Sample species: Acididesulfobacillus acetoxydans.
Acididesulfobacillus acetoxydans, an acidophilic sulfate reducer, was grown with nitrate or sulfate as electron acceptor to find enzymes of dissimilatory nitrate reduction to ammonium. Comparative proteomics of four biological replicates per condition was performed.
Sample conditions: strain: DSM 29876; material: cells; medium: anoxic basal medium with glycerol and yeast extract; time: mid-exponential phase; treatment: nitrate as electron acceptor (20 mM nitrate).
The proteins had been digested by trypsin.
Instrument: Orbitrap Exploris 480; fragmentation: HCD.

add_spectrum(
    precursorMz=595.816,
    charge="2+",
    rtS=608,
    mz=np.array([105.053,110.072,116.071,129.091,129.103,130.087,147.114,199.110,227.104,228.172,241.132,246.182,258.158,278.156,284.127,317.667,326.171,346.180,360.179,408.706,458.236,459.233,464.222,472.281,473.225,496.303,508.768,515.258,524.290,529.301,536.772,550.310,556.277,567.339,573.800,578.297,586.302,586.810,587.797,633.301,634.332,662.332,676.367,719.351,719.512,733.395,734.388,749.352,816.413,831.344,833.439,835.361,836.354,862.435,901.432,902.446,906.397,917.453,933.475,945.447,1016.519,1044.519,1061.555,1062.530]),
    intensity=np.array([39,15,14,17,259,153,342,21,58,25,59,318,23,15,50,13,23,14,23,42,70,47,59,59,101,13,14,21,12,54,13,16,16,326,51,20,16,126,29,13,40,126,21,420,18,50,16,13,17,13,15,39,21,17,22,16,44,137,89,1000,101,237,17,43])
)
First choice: TRAEGFGPEVK (near certain)
Modified residues: none
Monoisotopic mass: 1189.6091 Da
Cleavages seen: 9 of 10
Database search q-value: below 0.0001
Protein: Glutamyl-tRNA(Gln) amidotransferase subunit A (gatA, A0A8S0Y3T6)
Residues whose order the peaks leave open: T1-R2
Peaks accounted for: 147.114 y1; 246.182 y2; 472.281 y4; 529.301 y5; 676.367 y6; 733.395 y7; 862.435 y8; 933.475 y9; 258.158 b2; 458.236 b4; 515.258 b5; 662.332 b6; 719.351 b7; 360.179 b7++; 816.413 b8; 408.706 b8++; 945.447 b9; 473.225 b9++; 1044.519 b10; 129.103 y1-H2O; 130.087 y1-NH3; 228.172 y2-H2O; 536.772 y10-NH3++; 241.132 b2-NH3; 464.222 b9-H2O++; 634.332 a6; 917.453 a9; 1016.519 a10; 586.810 precursor-H2O++; 199.110 int PE-CO; 227.104 int PE; 284.127 int GPE; 326.171 int PEV